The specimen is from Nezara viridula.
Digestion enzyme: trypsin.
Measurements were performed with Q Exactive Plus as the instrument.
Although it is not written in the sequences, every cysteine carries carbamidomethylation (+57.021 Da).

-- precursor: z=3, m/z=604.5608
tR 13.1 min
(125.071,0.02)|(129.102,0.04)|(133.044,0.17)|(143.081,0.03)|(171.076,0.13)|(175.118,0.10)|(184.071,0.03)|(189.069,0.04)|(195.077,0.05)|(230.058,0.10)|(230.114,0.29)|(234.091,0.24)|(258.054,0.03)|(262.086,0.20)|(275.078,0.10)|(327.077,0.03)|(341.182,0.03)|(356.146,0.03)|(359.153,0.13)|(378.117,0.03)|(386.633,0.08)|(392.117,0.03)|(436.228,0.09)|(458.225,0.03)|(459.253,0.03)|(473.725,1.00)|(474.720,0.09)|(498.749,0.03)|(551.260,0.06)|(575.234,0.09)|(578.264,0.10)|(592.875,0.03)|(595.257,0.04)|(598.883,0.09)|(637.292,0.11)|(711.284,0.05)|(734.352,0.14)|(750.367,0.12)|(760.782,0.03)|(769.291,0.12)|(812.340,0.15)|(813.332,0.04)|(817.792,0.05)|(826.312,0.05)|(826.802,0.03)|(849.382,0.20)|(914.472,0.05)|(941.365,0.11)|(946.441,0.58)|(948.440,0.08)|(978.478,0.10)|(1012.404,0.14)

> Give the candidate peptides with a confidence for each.
CNCNNHAETCDFNR [firm, 99%]

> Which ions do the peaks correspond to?
133.044 (a1) | 175.118 (y1) | 258.054 (b2-NH3) | 275.078 (b2) | 356.146 (y5^2) | 392.117 (b6-NH3^2) | 436.228 (y3) | 551.260 (y4) | 575.234 (y9^2) | 598.883 (precursor-NH3^3) | 711.284 (y5) | 760.782 (y12-NH3^2) | 769.291 (y12^2) | 812.340 (y6) | 817.792 (y13-NH3^2) | 826.312 (y13^2) | 941.365 (y7) | 1012.404 (y8)

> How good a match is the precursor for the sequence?
Theoretical m/z 604.5596; mass error +2.0 ppm.